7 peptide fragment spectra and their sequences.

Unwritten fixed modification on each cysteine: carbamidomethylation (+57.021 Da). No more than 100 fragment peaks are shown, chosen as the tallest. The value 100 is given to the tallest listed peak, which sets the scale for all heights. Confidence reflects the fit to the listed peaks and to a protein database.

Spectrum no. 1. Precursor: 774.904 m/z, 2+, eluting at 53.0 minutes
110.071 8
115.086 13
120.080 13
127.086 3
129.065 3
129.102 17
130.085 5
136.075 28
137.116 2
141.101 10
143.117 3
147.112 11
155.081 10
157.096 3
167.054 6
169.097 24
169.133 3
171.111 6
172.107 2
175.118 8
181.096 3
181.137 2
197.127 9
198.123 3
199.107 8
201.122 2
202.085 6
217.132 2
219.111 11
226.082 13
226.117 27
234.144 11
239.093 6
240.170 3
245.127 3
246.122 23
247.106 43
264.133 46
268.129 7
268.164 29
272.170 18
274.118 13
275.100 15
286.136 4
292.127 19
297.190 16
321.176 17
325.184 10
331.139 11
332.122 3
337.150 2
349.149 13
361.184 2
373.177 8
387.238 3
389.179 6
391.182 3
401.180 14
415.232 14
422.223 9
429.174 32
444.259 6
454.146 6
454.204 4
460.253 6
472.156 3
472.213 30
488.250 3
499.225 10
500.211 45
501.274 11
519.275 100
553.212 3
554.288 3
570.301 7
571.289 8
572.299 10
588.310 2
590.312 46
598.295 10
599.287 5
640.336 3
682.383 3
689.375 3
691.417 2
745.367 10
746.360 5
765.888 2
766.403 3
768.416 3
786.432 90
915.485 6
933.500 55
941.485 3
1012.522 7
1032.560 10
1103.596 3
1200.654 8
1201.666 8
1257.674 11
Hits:
#1 QYGPAVFPVAPTSSK: confident
Modifications: none
Chemical formula: C72H109N17O21
Neutral mass: 1547.793 Da
Fragment annotation: 147.112: y_1, 234.144: y_2, 321.176: y_3, 422.223: y_4, 519.275: y_5, 590.312: y_6, 689.375: y_7, 786.432: y_8, 933.500: y_9, 1032.560: y_10, 1103.596: y_11, 1200.654: y_12, 1257.674: y_13, 292.127: b_2, 349.149: b_3, 129.102: y_1-H2O, 130.085: y_1-NH3, 572.299: y_6-H2O, 768.416: y_8-H2O, 915.485: y_9-H2O, 274.118: b_2-H2O, 275.100: b_2-NH3, 331.139: b_3-H2O, 332.122: b_3-NH3, 429.174: b_4-NH3, 499.225: b_5-H2O, 500.211: b_5-NH3, 598.295: b_6-H2O, 745.367: b_7-H2O, 941.485: b_9-H2O, 1012.522: b_10-H2O, 264.133: a_2, 127.086: int(GP-CO), 141.101: int(PA-CO), 143.117: int(AV-CO), 155.081: int(GP), 169.097: int(PA), 169.133: int(PV-CO), 171.111: int(AV), 181.096: int(PT-H2O), 197.127: int(PV), 199.107: int(PT), 217.132: int(FP-CO), 226.117: int(GPA), 245.127: int(FP), 268.129: int(PTS-H2O), 268.164: int(PAV), 286.136: int(PTS), 325.184: int(GPAV), 389.179: int(YGPA), 415.232: int(PAVF), 120.080: F immonium, 136.075: Y immonium, 1201.666: y_12 isotope

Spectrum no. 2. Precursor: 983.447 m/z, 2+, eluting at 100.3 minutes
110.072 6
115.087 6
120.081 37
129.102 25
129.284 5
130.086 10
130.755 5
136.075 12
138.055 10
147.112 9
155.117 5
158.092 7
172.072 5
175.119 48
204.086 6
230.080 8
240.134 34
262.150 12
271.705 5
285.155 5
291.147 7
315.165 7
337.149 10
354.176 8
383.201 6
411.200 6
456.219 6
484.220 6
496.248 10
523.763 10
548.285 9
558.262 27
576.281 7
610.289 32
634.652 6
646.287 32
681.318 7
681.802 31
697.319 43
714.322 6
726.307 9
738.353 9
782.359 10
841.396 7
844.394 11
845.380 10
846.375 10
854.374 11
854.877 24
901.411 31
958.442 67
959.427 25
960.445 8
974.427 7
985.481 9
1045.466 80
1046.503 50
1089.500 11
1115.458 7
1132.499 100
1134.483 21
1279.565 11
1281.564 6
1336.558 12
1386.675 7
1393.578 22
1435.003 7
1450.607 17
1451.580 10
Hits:
#1 [+43.0058]-SKGSLGGGFSSGGFSGGSFSR: fairly confident
Modifications: carbamylation on the N-terminus
Chemical formula: C83H124N26O30
Neutral mass: 1964.879 Da
Fragment annotation: 175.119: y_1, 262.150: y_2, 496.248: y_4, 610.289: y_6, 697.319: y_7, 844.394: y_8, 901.411: y_9, 958.442: y_10, 1045.466: y_11, 1132.499: y_12, 1279.565: y_13, 1450.607: y_16, 782.359: y_17++, 854.374: y_19++, 158.092: y_1-NH3, 1115.458: y_12-NH3, 845.380: y_19-H2O++, 172.072: int(GGG), 285.155: int(LGGG), 315.165: int(GSLG), 120.081: F immonium

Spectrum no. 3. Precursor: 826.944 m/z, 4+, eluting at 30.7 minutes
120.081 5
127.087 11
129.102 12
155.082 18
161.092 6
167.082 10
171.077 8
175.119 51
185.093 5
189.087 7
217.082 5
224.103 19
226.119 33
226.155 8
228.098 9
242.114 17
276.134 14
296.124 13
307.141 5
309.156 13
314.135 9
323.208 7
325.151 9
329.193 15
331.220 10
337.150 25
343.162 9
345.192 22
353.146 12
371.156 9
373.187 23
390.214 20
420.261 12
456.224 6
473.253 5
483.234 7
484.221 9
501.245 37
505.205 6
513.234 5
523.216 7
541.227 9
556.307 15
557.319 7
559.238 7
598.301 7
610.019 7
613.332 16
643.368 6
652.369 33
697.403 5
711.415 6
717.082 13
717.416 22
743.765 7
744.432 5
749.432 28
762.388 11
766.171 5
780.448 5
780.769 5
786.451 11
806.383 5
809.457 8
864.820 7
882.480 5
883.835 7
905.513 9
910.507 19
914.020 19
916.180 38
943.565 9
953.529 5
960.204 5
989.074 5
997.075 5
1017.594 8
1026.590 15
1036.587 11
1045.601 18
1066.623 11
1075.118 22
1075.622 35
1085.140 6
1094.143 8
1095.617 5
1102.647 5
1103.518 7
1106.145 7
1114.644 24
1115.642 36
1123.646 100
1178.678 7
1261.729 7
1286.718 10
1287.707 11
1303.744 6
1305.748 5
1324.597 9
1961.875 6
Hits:
#1 STGPSEPGAFQPPPKPVIVDKHRPVEPERR: fairly confident
Modifications: none
Chemical formula: C147H234N44O43
Neutral mass: 3303.747 Da
Fragment annotation: 175.119: y_1, 331.220: y_2, 557.319: y_4, 882.480: y_7, 1303.744: y_10, 652.369: y_10++, 914.020: y_15++, 1026.590: y_17++, 1075.118: y_18++, 717.082: y_18+++, 1123.646: y_19++, 749.432: y_19+++, 864.820: y_22+++, 883.835: y_23+++, 916.180: y_24+++, 189.087: b_2, 343.162: b_4, 559.238: b_6, 1286.718: y_10-NH3, 643.368: y_10-H2O++, 905.513: y_15-NH3++, 1017.594: y_17-H2O++, 1114.644: y_19-H2O++, 1178.678: y_20-H2O++, 171.077: b_2-H2O, 228.098: b_3-H2O, 325.151: b_4-H2O, 541.227: b_6-H2O, 161.092: a_2, 127.087: int(GP-CO), 155.082: int(GP), 167.082: int(PS-H2O), 185.093: int(PS), 217.082: int(SE), 224.103: int(GPS-H2O), 226.119: int(QP), 226.155: int(PK), 242.114: int(GPS), 276.134: int(FQ), 296.124: int(PSE-H2O), 314.135: int(PSE), 323.208: int(PPK), 371.156: int(GPSE), 373.187: int(FQP), 420.261: int(PPPK), 501.245: int(PGAFQ), 598.301: int(PGAFQP), 120.081: F immonium, 717.416: y_18+++ isotope, 1075.622: y_18++ isotope

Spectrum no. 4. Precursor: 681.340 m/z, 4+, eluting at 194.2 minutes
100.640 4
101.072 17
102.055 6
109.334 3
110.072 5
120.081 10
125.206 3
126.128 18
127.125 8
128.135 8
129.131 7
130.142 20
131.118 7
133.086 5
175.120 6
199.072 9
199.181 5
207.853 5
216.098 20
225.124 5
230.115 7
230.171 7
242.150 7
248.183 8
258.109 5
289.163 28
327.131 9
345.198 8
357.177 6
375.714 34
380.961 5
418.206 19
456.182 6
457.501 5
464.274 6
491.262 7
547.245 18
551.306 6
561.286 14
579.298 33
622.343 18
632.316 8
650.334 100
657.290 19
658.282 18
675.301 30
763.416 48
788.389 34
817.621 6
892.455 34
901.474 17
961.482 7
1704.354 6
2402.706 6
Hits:
#1 TKDFSALESQLQDTQELLQEENR: fairly confident
Modifications: none
Chemical formula: C114H184N32O45
Neutral mass: 2721.331 Da
Fragment annotation: 175.120: y_1, 289.163: y_2, 418.206: y_3, 547.245: y_4, 675.301: y_5, 788.389: y_6, 901.474: y_7, 892.455: b_8, 657.290: y_5-H2O, 658.282: y_5-NH3, 632.316: b_6-H2O, 961.482: b_9-H2O, 357.177: int(LQD), 101.072: Q immonium, 102.055: E immonium, 120.081: F immonium

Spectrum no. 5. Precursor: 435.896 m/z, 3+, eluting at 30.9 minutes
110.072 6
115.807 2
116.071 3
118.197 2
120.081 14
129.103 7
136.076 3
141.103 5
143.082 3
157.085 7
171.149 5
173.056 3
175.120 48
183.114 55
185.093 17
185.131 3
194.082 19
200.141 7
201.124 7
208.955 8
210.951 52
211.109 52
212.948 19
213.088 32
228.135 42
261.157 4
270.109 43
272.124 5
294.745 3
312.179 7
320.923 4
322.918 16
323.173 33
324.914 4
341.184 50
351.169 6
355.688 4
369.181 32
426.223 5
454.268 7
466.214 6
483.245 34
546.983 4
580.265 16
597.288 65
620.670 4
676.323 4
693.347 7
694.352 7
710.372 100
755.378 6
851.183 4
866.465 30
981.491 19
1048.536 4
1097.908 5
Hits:
#1 LNPDGVINGNHR: confident
Modifications: none
Chemical formula: C54H88N20O18
Neutral mass: 1304.666 Da
Fragment annotation: 175.120: y_1, 312.179: y_2, 426.223: y_3, 483.245: y_4, 597.288: y_5, 710.372: y_6, 355.688: y_6++, 866.465: y_8, 981.491: y_9, 228.135: b_2, 466.214: y_4-NH3, 580.265: y_5-NH3, 693.347: y_6-NH3, 211.109: b_2-NH3, 200.141: a_2, 173.056: int(DG), 185.093: int(PD-CO), 213.088: int(PD), 270.109: int(PDG), 272.124: int(DGV), 369.181: int(PDGV), 110.072: H immonium

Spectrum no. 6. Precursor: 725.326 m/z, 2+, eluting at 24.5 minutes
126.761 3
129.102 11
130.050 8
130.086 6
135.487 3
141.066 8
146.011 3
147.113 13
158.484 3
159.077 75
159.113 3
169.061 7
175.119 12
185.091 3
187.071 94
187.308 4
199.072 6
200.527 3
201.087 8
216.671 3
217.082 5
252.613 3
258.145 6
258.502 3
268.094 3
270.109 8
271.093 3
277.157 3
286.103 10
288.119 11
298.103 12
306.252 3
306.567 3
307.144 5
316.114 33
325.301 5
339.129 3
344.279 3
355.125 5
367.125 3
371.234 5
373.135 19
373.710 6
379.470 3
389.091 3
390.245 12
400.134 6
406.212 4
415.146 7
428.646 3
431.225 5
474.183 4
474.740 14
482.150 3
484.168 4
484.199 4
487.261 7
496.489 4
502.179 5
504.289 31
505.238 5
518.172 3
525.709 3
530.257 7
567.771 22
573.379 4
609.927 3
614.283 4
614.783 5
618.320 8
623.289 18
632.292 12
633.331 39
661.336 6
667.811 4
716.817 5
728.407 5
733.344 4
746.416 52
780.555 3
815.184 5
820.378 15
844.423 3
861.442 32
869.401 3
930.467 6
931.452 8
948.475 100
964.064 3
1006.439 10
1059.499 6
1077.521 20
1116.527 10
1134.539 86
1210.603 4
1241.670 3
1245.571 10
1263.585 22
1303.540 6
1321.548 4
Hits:
#1 DAEGESDLENSRK: confident
Modifications: none
Chemical formula: C56H92N18O27
Neutral mass: 1448.637 Da
Fragment annotation: 147.113: y_1, 390.245: y_3, 504.289: y_4, 633.331: y_5, 746.416: y_6, 373.710: y_6++, 861.442: y_7, 431.225: y_7++, 948.475: y_8, 474.740: y_8++, 1077.521: y_9, 1134.539: y_10, 567.771: y_10++, 1263.585: y_11, 632.292: y_11++, 667.811: y_12++, 187.071: b_2, 316.114: b_3, 373.135: b_4, 502.179: b_5, 1303.540: b_12, 129.102: y_1-H2O, 130.086: y_1-NH3, 487.261: y_4-NH3, 728.407: y_6-H2O, 844.423: y_7-NH3, 930.467: y_8-H2O, 931.452: y_8-NH3, 1059.499: y_9-H2O, 530.257: y_9-H2O++, 1116.527: y_10-H2O, 1245.571: y_11-H2O, 623.289: y_11-H2O++, 169.061: b_2-H2O, 298.103: b_3-H2O, 355.125: b_4-H2O, 484.168: b_5-H2O, 159.077: a_2, 288.119: a_3, 474.183: a_5, 716.817: parent-NH3++, 199.072: int(ES-H2O), 201.087: int(AE), 217.082: int(ES)

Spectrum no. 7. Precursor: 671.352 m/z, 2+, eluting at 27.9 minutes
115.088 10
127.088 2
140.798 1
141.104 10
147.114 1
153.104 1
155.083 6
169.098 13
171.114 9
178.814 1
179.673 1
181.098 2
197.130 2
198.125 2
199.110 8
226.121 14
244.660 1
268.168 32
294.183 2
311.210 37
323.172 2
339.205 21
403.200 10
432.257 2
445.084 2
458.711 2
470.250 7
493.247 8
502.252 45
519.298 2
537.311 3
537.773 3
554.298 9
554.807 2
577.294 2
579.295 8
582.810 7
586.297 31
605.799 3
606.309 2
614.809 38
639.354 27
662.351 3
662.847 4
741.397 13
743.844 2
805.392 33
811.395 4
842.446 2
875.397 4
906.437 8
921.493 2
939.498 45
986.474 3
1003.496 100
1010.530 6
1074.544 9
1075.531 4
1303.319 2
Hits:
#1 LGPAPTPEM[+15.9949]REK: confident
Modifications: oxidation on M9
Chemical formula: C57H96N16O19S
Neutral mass: 1340.689 Da
Fragment annotation: 147.114: y_1, 432.257: y_3, 579.295: y_4, 805.392: y_6, 403.200: y_6++, 906.437: y_7, 1003.496: y_8, 502.252: y_8++, 1074.544: y_9, 537.773: y_9++, 586.297: y_10++, 614.809: y_11++, 171.114: b_2, 268.168: b_3, 339.205: b_4, 537.311: b_6, 741.397: y_6-CH4SO, 842.446: y_7-CH4SO, 939.498: y_8-CH4SO, 986.474: y_8-NH3, 470.250: y_8-CH4SO++, 493.247: y_8-H2O++, 1010.530: y_9-CH4SO, 554.298: y_10-CH4SO++, 577.294: y_10-H2O++, 582.810: y_11-CH4SO++, 605.799: y_11-H2O++, 153.104: b_2-H2O, 519.298: b_6-H2O, 311.210: a_4, 639.354: parent-CH4SO++, 662.351: parent-H2O++, 127.088: int(GP-CO), 141.104: int(PA-CO), 155.083: int(GP), 169.098: int(PA), 181.098: int(PT-H2O), 199.110: int(PT), 226.121: int(GPA), 323.172: int(GPAP), 662.847: parent-H2O++ isotope

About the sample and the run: The sample under study is from Homo sapiens. Fragmentation: HCD.